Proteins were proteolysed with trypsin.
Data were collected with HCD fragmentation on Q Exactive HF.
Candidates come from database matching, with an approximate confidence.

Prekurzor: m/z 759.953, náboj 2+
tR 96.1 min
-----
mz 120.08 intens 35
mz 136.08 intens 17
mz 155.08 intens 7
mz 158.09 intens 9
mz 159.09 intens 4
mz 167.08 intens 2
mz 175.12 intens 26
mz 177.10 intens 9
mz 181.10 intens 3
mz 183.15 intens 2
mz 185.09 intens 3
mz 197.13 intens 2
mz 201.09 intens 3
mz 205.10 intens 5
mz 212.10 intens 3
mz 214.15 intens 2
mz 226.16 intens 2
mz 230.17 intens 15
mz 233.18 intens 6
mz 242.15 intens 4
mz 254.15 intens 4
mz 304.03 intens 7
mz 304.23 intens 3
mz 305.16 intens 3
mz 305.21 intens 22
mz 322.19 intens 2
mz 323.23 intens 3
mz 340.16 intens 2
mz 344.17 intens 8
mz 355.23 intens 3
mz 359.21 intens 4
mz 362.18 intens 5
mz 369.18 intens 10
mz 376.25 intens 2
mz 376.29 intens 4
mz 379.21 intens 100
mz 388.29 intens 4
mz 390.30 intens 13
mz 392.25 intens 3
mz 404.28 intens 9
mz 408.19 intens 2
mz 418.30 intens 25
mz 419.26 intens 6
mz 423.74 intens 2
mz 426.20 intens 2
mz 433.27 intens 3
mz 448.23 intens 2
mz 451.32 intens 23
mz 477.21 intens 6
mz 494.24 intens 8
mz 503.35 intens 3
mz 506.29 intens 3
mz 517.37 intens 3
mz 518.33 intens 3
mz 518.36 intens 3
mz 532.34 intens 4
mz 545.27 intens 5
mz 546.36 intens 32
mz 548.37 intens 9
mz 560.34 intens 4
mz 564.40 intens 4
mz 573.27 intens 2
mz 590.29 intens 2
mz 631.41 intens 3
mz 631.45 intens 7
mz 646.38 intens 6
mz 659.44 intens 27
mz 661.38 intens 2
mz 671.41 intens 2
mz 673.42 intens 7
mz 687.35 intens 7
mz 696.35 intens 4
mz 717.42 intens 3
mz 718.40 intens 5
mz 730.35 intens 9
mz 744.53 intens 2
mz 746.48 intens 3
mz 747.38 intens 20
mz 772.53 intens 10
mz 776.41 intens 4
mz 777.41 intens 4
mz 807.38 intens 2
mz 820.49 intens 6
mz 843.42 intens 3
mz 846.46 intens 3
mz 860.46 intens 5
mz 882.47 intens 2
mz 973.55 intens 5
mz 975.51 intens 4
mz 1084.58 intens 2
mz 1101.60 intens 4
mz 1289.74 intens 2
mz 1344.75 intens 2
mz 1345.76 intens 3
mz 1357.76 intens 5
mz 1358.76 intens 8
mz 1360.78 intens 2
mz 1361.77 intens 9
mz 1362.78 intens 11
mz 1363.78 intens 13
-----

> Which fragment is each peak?
175.12 → y1
322.19 → y2
379.21 → y3
494.24 → y4
747.38 → y7
860.46 → y8
973.55 → y9
1101.60 → y10
418.30 → b1
546.36 → b2
659.44 → b3
772.53 → b4
158.09 → y1-NH3
305.16 → y2-NH3
362.18 → y3-NH3
477.21 → y4-NH3
730.35 → y7-NH3
1084.58 → y10-NH3
390.30 → a1
518.36 → a2
631.45 → a3
744.53 → a4
155.08 → int. PG
177.10 → int. GF-CO
205.10 → int. GF
214.15 → int. QL-CO
242.15 → int. QL
254.15 → int. PGV
355.23 → int. QLI
369.18 → int. PGVN[Deamidated]
426.20 → int. PGVN[Deamidated]G
573.27 → int. PGVN[Deamidated]GF
120.08 → imm. F
305.21 → cleaved tag

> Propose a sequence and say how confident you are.
[TMTpro]-LQLIPGVN[Deamidated]GFR
Match confidence: 0.99

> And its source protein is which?
Kynureninase (Kynu, P70712), residues 320 to 330.

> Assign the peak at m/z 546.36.
The peak at m/z 546.36 is b2: the first 2 residues (LQ), charge 1+.

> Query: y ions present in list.
y1, y2, y3, y4, y7, y8, y9 and y10.